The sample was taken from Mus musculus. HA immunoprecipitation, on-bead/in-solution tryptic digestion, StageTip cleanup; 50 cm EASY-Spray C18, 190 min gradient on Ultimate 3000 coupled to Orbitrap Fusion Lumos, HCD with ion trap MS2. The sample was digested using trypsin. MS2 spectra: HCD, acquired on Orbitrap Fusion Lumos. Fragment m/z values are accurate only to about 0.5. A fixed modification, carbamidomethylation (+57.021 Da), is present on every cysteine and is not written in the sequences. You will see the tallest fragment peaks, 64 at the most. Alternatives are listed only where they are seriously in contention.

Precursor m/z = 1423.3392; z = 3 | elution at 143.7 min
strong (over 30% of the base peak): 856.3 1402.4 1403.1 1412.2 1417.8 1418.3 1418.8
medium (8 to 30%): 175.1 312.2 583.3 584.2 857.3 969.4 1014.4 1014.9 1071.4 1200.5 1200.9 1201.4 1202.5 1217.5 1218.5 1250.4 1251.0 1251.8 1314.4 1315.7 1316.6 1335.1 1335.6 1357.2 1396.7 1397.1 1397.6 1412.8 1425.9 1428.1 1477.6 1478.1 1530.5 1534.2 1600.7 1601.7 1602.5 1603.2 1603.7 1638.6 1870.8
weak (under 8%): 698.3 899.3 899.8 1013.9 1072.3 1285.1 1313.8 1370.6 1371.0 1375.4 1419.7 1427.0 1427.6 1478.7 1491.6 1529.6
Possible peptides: {"ISESTAQNYAHLTIAGLVGSIDNDFCGTDM[Oxidation]TIGTDSALHR": "good, 90%"}
Modifications: oxidation on M30 | Formula: C179H283N51O66S2 | Mass error: +3.7 ppm | Explained intensity: 33% | Backbone bonds with an ion: 17 of 39 | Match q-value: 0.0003 | From protein: ATP-dependent 6-phosphofructokinase, liver type (Pfkl, P12382) | Protein positions: 145-184 | Species: Mus musculus
Peak assignments: y1+ 175.1, y2+ 312.2, y5+ 583.3, y6+ 698.3, y8+ 856.3, y8+ 13C 857.3, y16++ 899.8, y9+ 969.4, y18++ 1014.4, y19++ 1071.4, y22++ or y11-NH3+ 1200.5, b11+ 1202.5, y11+ 1217.5, y11+ 13C 1218.5, y35+++ 1251.0, y37+++ 1313.8, b27++ 1418.3, y28++ 1477.6, b14+ 1529.6, b14+ 13C 1530.5, y29++ 1534.2, b15+ 1600.7